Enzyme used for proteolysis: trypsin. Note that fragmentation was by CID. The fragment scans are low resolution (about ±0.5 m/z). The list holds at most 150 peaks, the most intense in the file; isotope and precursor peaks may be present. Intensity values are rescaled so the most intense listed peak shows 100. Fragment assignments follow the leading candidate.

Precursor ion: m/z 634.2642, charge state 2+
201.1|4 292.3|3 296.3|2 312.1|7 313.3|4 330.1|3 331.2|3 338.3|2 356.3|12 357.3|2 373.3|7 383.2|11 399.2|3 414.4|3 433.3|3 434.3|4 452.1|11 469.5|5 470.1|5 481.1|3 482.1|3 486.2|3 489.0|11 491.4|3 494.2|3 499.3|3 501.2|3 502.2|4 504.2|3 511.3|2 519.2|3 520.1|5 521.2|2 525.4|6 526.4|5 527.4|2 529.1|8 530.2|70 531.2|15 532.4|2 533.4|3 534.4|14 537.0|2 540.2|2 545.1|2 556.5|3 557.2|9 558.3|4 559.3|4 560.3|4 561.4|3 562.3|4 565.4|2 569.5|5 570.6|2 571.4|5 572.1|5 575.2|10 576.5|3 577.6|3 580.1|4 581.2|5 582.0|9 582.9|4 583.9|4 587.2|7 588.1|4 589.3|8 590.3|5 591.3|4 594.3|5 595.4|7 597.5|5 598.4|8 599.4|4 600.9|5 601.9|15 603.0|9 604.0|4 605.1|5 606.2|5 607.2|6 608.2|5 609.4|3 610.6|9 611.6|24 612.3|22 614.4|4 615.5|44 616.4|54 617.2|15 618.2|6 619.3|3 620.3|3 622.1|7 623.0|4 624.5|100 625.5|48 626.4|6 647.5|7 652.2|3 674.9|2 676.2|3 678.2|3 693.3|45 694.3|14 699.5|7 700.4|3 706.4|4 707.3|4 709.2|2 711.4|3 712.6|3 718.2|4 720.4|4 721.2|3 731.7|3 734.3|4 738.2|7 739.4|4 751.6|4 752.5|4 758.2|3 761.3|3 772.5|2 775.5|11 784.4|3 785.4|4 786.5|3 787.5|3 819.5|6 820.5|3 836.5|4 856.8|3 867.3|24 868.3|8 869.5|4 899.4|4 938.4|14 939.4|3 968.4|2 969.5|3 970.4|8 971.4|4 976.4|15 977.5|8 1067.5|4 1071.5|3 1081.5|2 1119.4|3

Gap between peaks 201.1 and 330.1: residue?
The two peaks differ by 129.0; this matches glutamate (E), residue mass 129.0.

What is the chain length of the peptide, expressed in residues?
It has 10 residues.

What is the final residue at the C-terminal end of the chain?
R = arginine.

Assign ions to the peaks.
ion	m/z
y3+	433.3
y4+	530.2
y5+	693.3
y6+	867.3
y7+	938.4
y8+	1067.5
y8++	534.4
b2+	201.1
b3+	330.1
b5+	575.2
b3-H2O+	312.1
b4-H2O+	383.2
b5-H2O+	557.2
y4+ isotope	531.2
b5-H2O+ isotope	558.3
y5+ isotope	694.3
y6+ isotope	868.3
y7+ isotope	939.4

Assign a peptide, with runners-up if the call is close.
EAEAC(pam)YPEER - probable